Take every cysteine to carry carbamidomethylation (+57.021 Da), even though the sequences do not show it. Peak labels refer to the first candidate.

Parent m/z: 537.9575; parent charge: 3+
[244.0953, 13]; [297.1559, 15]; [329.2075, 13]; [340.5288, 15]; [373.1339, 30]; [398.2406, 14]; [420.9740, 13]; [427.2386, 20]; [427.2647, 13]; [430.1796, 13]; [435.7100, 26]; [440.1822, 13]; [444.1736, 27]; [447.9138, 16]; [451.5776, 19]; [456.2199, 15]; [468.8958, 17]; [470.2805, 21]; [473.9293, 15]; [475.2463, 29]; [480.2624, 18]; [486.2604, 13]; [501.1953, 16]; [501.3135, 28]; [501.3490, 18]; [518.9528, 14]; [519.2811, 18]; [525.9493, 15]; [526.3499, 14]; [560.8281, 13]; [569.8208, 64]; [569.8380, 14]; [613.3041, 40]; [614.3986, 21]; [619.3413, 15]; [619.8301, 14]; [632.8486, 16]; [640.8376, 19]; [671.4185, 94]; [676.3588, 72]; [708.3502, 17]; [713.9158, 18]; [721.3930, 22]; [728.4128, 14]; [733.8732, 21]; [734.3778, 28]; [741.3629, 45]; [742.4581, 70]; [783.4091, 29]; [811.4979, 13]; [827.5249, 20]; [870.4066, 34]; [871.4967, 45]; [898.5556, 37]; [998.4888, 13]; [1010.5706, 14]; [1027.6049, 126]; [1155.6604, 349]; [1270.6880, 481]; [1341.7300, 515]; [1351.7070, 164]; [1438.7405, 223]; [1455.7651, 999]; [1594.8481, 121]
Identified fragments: y5++ 329.2075; y7 +GI 827.5249; y8 +A 898.5556; y9 +E 1027.6049; y10 +Q 1155.6604; y11 +D 1270.6880; y12 +A 1341.7300; y12+++ 447.9138; y13 +N 1455.7651; y14+++ +V 518.9528; y4-NH3 526.3499; y9-NH3 1010.5706; y10-NH3++ 569.8208; y13-NH3 1438.7405; b5-NH3 440.1822; int. DQ 244.0953; int. DQE 373.1339; int. GINI 398.2406; int. ADQE 444.1736
Match: GVNADQEAGINIVRR
Estimated confidence: almost certain
Elemental formula: C66H114N24O23
Precursor mass error: +1.1 ppm
Share of listed intensity explained: 69%
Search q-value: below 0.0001
Source protein: Chaperonin GroEL (groEL, P0CB35)
Protein positions: 430-444
Organism: Brucella abortus
Observed mass: 1610.851 Da

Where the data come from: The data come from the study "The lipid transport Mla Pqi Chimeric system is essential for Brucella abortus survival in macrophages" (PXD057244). This sample is of Brucella abortus origin. Experimental condition: material: cell lysate; extract: Strep-tag affinity pull-down of MpcA (MagStrep XT beads). Protease used: trypsin. Tandem mass spectra were obtained on timsTOF Pro.